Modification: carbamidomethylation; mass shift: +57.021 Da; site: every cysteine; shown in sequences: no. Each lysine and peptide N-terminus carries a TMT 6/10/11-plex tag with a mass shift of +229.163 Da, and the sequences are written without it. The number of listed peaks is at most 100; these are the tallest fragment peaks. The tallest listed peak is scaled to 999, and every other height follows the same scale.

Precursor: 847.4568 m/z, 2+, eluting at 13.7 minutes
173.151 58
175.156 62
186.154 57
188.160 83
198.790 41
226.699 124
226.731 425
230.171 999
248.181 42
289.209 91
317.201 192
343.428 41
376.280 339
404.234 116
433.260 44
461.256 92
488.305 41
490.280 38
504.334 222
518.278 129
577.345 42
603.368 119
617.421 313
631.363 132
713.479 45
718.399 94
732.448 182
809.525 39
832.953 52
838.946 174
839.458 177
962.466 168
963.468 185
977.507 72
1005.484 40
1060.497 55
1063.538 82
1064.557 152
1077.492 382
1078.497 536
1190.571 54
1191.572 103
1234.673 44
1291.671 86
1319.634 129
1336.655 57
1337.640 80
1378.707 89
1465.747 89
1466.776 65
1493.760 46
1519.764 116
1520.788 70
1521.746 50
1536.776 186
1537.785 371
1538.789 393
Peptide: SSGGLSEDDIQK
Match confidence: high
Calculated mass: 1692.8936 Da
Cleavages seen: 10 of 11
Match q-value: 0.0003
Neutral mass: 1692.899 Da
Residues the ladder does not order: E7-D8
Annotated peaks:
230.171,cleaved tag
289.209,a1
317.201,b1
376.280,y1
404.234,b2
433.260,a3
461.256,b3
490.280,a4
504.334,y2
518.278,b4
603.368,a5
617.421,y3
631.363,b5
718.399,b6
732.448,y4
838.946,precursor-NH3 2+
839.458,precursor-NH3 2+ 13C
962.466,b8
963.468,b8 13C
1063.538,y7
1077.492,b9
1190.571,b10

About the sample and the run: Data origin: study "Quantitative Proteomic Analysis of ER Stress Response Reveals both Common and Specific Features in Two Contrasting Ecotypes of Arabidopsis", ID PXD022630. Sample organism: Arabidopsis thaliana. Sample details: material: whole seedlings. Cleaved with trypsin. Fragmentation by HCD; spectra measured on Q Exactive.